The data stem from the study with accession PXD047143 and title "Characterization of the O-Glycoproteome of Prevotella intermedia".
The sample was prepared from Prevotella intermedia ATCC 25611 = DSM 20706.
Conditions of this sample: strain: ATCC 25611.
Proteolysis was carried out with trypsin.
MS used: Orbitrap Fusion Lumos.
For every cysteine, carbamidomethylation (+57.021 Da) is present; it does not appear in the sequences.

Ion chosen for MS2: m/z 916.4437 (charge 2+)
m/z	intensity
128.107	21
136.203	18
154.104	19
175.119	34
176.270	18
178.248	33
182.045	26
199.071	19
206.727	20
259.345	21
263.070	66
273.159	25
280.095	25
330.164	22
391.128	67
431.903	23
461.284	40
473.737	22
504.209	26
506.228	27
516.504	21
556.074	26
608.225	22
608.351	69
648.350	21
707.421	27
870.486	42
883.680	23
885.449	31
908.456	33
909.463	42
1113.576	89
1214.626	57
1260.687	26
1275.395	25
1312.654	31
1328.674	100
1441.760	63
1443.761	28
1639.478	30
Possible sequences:
* DM[+15.9949]QLNTGWYVFGTKR (0.99)
Modified residues: oxidation on M2; Elemental formula: C82H122N22O24S; Explained intensity: 51%; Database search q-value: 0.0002
Marked peaks:
1328.674 y11
1113.576 y9
608.351 y5
391.128 b3
263.070 b2
1441.760 y12
1214.626 y10
870.486 y7
461.284 y4
175.119 y1
707.421 y6
504.209 b4
199.071 b2-64